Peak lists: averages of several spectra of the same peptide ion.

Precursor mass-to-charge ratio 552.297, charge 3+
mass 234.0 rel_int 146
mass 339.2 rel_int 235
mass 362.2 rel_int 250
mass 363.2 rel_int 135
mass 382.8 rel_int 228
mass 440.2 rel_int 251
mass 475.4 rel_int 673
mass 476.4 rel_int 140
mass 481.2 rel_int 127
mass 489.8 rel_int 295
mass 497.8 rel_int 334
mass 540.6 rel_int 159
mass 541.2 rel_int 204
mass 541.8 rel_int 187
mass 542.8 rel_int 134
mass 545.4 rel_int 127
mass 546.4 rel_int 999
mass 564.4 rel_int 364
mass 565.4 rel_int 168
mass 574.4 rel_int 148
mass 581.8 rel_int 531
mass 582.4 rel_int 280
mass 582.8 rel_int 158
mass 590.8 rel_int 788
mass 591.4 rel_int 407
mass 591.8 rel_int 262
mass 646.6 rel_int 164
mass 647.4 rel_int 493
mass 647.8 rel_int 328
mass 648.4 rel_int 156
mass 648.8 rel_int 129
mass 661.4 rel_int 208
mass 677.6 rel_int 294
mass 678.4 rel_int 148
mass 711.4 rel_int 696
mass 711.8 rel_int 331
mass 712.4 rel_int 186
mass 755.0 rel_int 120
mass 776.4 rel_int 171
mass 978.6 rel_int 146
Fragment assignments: {"362.2": "y3", "475.4": "y4", "574.4": "y5", "661.4": "y6", "776.4": "y7", "978.6": "y9", "489.8": "y9^2+", "564.4": "b5", "339.2": "b6^2+", "382.8": "b7^2+", "440.2": "b8^2+", "497.8": "b9^2+", "541.2": "b10^2+", "590.8": "b11^2+", "647.4": "b12^2+", "711.4": "b13^2+", "755.0": "b14^2+", "581.8": "b11-H2O^2+", "476.4": "y4 13C", "565.4": "b5 13C"}
Top hit: NRPPVISDDSVLQSK
Conf.: 99%
Modified residues: none
Backbone bonds with an ion: 10 of 14
Order not shown by the fragments: N1-V5

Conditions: The sample was taken from Danio rerio. Fragmentation technique: CID. MS2 resolution: low (0.5 m/z tolerance).